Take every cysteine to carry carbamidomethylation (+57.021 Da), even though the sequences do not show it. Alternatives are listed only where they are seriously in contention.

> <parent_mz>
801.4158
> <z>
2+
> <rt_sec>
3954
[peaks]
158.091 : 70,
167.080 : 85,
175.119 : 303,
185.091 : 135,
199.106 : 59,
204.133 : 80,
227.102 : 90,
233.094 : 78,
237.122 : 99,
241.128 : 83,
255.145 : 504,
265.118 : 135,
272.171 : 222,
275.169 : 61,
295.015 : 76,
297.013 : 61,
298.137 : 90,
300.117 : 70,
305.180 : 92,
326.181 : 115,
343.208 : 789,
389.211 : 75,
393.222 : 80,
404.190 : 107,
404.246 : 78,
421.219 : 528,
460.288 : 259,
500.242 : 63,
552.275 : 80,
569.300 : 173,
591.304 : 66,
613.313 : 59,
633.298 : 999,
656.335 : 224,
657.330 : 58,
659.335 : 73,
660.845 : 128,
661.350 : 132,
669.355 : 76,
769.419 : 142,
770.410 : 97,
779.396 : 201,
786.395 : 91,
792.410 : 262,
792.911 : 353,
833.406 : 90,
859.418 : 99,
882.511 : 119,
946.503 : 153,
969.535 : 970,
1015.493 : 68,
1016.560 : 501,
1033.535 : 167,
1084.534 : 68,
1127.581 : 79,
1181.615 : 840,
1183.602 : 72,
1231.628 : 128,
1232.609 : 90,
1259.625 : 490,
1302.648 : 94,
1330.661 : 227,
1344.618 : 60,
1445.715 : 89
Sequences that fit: {"YTRPDSLISPEAPR": "confident, 99%"}
Molecular formula: C70H112N20O23 | Backbone bonds with an ion: 10 of 13 | Source protein: FeS assembly protein SufD (SPO2017, Q5LRV6) | Protein positions: 52-65 | Protein's organism: Ruegeria pomeroyi | Measured neutral mass: 1600.817 Da | Order taken from the database: Y1-T2, P4-D5, P10-E11
Identified fragments: y1-NH3 158.091, internal-SP-H2O 167.080, y1 175.119, internal-SP 185.091, internal-PE-CO 199.106, internal-PE 227.102, a2 237.122, y2-NH3 255.145, b2 265.118, y2 272.171, internal-PEA 298.137, internal-PDS 300.117, y3-NH3 326.181, y3 343.208, a3 393.222, b3-NH3 404.190, b3 421.219, y5-NH3 552.275, y5 569.300, b5 633.298, y6 656.335, y12-NH3(2+) 660.845, y12-NH3(2+) isotope 661.350, y12(2+) 669.355, y7 769.419, parent-H2O(2+) 792.410, parent-NH3(2+) 792.911, b7 833.406, y8 882.511, b8 946.503, y9 969.535, b9 1033.535, y11 1181.615, a11 1231.628, b11 1259.625, b12 1330.661

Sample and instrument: Organisms in this study: Alteromonas macleodii and Ruegeria pomeroyi DSS-3. Sample conditions: strain: DSS-3; material: cells; medium: acetate. Proteins were digested with trypsin. Measurements were performed with Orbitrap Fusion as the instrument.